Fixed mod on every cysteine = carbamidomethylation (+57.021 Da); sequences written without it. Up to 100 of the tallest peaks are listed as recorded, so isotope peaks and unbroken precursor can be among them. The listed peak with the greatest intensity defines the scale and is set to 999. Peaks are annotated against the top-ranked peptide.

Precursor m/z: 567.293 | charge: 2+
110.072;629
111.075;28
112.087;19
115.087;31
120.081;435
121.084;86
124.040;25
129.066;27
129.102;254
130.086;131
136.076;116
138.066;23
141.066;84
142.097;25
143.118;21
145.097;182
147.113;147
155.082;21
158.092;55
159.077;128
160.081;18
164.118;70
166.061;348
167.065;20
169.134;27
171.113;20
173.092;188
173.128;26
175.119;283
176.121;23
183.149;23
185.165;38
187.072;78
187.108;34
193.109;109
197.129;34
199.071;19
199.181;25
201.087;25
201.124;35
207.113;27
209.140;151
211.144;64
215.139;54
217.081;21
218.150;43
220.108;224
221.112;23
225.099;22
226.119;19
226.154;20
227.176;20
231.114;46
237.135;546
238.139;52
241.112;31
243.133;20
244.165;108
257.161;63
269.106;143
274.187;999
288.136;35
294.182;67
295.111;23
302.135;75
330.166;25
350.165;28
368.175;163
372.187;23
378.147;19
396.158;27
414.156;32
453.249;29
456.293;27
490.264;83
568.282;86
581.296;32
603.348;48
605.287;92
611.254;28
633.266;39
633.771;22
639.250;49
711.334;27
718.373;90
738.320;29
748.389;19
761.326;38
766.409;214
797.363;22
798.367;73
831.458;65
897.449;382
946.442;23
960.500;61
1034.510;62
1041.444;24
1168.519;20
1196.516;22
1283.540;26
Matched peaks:
110.072 imm. H
111.075 imm. H M+1
112.087 imm. R-NH3
136.076 imm. Y
158.092 y1-NH3
175.119 y1
176.121 y1 M+1
197.129 int TL-H2O
209.140 a2
215.139 int TL
237.135 b2
238.139 b2 M+1
241.112 int HM-CO
257.161 y2-NH3
269.106 int HM
274.187 y2
295.111 int MY
330.166 int TLD
350.165 b3-H2O
368.175 b3
372.187 y3-NH3
378.147 int MYT-H2O
396.158 int MYT
603.348 y5
766.409 y6
897.449 y7
1034.510 y8
Suggested sequence: VHMYTLDVR
How sure: 99%
PTMs: none; Elemental formula: C50H80N14O14S; Monoisotopic mass: 1132.5699 Da; Matched intensity: 48%; Bond coverage: 6 of 8; Neutral mass: 1132.571 Da; Residues whose order the peaks leave open: T5-D7

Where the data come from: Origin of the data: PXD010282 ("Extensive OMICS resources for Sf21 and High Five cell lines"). Organisms in this study: Spodoptera frugiperda and Trichoplusia ni. Digest: trypsin. Charge deconvolution was applied to those fragments whose charge was readable.